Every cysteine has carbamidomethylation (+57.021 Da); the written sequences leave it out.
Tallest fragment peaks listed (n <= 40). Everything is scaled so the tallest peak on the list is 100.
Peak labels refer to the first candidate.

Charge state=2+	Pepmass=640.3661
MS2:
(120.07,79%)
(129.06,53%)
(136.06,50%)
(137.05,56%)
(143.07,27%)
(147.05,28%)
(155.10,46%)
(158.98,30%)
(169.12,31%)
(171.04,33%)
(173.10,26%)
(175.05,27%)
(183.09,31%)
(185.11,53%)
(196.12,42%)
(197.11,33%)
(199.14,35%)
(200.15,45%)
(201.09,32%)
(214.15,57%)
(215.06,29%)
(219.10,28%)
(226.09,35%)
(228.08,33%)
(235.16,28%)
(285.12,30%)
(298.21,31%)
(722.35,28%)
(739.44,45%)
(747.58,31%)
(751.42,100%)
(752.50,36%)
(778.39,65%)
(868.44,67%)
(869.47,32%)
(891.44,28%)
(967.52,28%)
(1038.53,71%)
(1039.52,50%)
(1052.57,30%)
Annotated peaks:
  185.11 y1
  214.15 a2
  285.12 a3
  298.21 y2
  722.35 b7-H2O or y6-NH3
  739.44 y6
  868.44 y7
  967.52 y8
  1038.53 y9
  1039.52 y9 13C
Ranking:
1. QIAVEAQEILR[Label:13C(6)15N(4)] (very strong)
Modifications: a heavy SILAC label on R11
Cleavages seen: 6 of 10
Protein match: Flotillin-2 (FLOT2, Q14254)
Taxon: Homo sapiens

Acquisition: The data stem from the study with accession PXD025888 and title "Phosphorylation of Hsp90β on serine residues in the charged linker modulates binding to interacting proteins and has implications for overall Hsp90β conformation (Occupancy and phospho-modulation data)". The sample was prepared from Homo sapiens. Measurements were performed with Orbitrap Fusion as the instrument. Expect fragment mass errors of up to 0.5 m/z.